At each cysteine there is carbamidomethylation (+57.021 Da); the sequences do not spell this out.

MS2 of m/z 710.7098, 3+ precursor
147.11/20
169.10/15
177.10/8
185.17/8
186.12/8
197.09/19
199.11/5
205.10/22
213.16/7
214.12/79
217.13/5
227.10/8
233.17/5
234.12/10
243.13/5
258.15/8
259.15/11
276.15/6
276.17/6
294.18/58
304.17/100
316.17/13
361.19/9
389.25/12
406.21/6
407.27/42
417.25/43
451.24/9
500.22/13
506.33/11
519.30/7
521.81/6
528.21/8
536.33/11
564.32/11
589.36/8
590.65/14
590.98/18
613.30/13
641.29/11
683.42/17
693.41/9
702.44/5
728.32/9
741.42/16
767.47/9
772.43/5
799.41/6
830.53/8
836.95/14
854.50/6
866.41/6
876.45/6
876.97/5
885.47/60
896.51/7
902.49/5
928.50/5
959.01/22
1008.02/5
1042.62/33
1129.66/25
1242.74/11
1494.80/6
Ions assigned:
* 147.11 = y1
* 177.10 = int GF-CO
* 186.12 = a2
* 197.09 = b2-NH3
* 199.11 = int PE-CO
* 205.10 = int GF
* 214.12 = b2
* 227.10 = int PE
* 243.13 = int LE
* 258.15 = y2-H2O
* 276.15 = y2
* 361.19 = b3
* 407.27 = y7-NH3++
* 521.81 = y9++
* 528.21 = int PEN[Ammonia-loss]GF
* 589.36 = y5
* 590.65 = y16+++
* 590.98 = y16+++ 13C
* 641.29 = int PEN[Ammonia-loss]GFL
* 702.44 = y6
* 772.43 = y14++
* 830.53 = y7
* 836.95 = y15++
* 876.97 = y16-NH3++
* 885.47 = y16++
* 959.01 = y17++
* 1042.62 = y9
* 1129.66 = y10
* 1242.74 = y11
Call: VNFPEN[Ammonia-loss]GFLSPDKLSLLEK
Confidence: moderate, 70%

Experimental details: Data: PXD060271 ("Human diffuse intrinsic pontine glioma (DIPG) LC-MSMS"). Source organism: Homo sapiens. Enzyme: trypsin. Spectra were acquired by HCD fragmentation; the instrument was Q Exactive HF.